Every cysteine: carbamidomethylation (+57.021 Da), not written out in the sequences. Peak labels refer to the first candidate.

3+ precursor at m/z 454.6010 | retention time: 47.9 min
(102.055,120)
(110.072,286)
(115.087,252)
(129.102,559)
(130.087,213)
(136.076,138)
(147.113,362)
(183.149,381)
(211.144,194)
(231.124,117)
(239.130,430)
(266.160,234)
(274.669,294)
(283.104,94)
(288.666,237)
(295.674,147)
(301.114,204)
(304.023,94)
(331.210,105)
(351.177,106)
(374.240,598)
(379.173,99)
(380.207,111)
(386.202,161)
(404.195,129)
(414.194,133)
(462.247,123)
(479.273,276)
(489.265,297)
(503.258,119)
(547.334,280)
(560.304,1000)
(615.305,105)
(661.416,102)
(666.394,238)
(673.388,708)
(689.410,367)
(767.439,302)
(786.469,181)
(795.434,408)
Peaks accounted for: [(147.113, "y1+"), (374.240, "y4+"), (489.265, "y5+"), (560.304, "y6+"), (673.388, "y7+"), (786.469, "y8+"), (266.160, "b2+"), (380.207, "b3+"), (479.273, "b4+"), (288.666, "b5++"), (689.410, "b6+"), (129.102, "y1-H2O+"), (130.087, "y1-NH3+"), (462.247, "b4-NH3+"), (661.416, "a6+"), (183.149, "int. PL-CO"), (211.144, "int. PL"), (301.114, "int. ADGG"), (351.177, "int. HNV"), (110.072, "H immonium")]
Peptide call: KHNVPLIADGGIK (prob. 99%)
Chemical formula: C61H104N18O17
Calculated monoisotopic mass: 1360.7827 Da
Precursor error: -1.1 ppm
Explained intensity: 63%
Bond coverage: 9 of 12
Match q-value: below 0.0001
Protein match: Inosine-5'-monophosphate dehydrogenase (guaB, A0AAI8ML05)
Location: 325-337
Species: Helicobacter cinaedi
Observed mass: 1360.781 Da
Stretches of unproven order: K1-H2, G10-I12

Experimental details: The specimen is from Helicobacter cinaedi CCUG 18818 = ATCC BAA-847. The sample: strain: ATCC BAA-847. enzyme=trypsin. Data acquired on Q Exactive HF.